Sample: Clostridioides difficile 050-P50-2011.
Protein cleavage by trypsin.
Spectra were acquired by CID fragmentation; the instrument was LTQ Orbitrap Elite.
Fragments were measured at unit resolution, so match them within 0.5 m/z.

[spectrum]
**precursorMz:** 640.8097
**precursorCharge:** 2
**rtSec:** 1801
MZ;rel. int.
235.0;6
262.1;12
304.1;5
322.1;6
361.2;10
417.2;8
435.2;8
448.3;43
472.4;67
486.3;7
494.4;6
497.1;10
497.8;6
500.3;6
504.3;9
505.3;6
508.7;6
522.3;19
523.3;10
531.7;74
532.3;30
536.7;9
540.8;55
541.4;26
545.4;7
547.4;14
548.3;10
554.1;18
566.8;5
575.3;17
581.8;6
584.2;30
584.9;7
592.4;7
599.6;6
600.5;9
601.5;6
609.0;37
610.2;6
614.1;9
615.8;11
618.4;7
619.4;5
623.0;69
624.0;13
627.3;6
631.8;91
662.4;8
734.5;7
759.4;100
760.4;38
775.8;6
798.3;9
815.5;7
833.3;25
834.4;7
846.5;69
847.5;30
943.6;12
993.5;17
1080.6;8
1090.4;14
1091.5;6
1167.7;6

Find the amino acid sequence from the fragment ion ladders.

In neutral form, the 2+ precursor at m/z 640.8097 has a mass of 1279.605 Da.

Beginning at water plus a proton (19.018), read the y ions from the C-terminus:
y2 262.1: +243.1 = maybe D + K/Q, or E + N, or G + W, or R + S; order not shown
y3 361.2: +99.1 = V
y4 448.3: +87.1 = S
y5 547.4: +99.1 = V
y6 662.4: +115.0 = D
y7 759.4: +97.0 = P
y8 846.5: +87.1 = S
y9 993.5: +147.0 = a mass that would fit F, or M(+15.99)
y10 1080.6: +87.1 = S
Intact peptide (MH+) less the final y ion: 200.0 = maybe A + E, or C + P, or L/I + S, or T + V; order not shown

The b ions, taken from the N-terminus, build up from a proton (1.007):
b ion 435.2: +434.2 = residues left unassigned
b ion 522.3: +87.1 = S
b ion 734.5: +212.2 = maybe D + P, or L/I + V; order not shown
b ion 833.3: +98.8 = V

Combined: [200.0]S[147.0]SPDVSV[243.1]. These steps give only the mass of each gap.

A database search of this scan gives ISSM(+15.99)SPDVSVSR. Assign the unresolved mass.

IS accounts for the 200.0 gap (calc. 200.116).
M(+15.99) accounts for the 147.0 gap (calc. 147.035).
SR accounts for the 243.1 gap (calc. 243.133).
The whole peptide comes to 1279.608 Da, against 1279.605 measured.

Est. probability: 99%
Peak assignments: [(262.1, "y2+"), (361.2, "y3+"), (417.2, "b4-H2O+"), (435.2, "b4+"), (448.3, "y4+"), (494.4, "a5+"), (504.3, "b5-H2O+"), (522.3, "b5+"), (540.8, "y10++"), (547.4, "y5+"), (575.3, "y11-H2O++"), (584.2, "y11++"), (631.8, "prec-H2O++"), (662.4, "y6+"), (734.5, "b7+"), (759.4, "y7+"), (760.4, "y7+ 13C"), (815.5, "b8-H2O+"), (833.3, "b8+"), (834.4, "b8+ 13C"), (846.5, "y8+"), (847.5, "y8+ 13C"), (993.5, "y9+"), (1080.6, "y10+")]